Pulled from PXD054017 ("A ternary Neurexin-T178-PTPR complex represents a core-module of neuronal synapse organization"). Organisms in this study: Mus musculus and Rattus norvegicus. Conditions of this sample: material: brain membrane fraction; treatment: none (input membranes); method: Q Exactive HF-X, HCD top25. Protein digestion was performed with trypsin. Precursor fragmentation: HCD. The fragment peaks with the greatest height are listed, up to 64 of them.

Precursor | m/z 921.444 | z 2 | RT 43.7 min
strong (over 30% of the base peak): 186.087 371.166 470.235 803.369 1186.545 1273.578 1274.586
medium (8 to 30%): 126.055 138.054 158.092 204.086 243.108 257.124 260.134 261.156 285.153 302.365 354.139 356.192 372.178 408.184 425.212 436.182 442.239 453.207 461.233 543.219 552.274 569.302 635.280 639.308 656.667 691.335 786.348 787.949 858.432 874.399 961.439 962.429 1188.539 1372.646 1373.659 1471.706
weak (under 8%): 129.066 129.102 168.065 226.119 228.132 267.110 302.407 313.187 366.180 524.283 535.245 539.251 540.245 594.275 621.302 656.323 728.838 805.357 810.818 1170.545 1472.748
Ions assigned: 261.156 = y2 +NK, 461.233 = y4 +AE, 635.280 = y5 +C[Propionamide], 803.369 = y7 +PA, 874.399 = y8 +A, 961.439 = y9 +S, 1186.545 = y11 +PQ, 1273.578 = y12 +S, 1372.646 = y13 +V, 1471.706 = y14 +V, 186.087 = b2 +NA, 243.108 = b3 +G, 371.166 = b4 +Q, 470.235 = b5 +V, 569.302 = b6 +V, 129.102 = y1-18, 786.348 = y7-17, 354.139 = b4-17, 453.207 = b5-17, 552.274 = b6-17, 639.308 = b7-17, 158.092 = a2, 442.239 = a5, 129.066 = AG internal, 226.119 = PQ internal, 228.132 = QV internal, 257.124 = AGQ internal, 285.153 = GQV internal, 356.192 = AGQV internal, 543.219 = PAC[Propionamide]AE internal, 962.429 = y9 13C, 1274.586 = y12 13C, 1373.659 = y13 13C
Candidate peptides:
- NAGQVVSPQSAPAC[Propionamide]AENK 0.75
Neutral mass: 1840.873 Da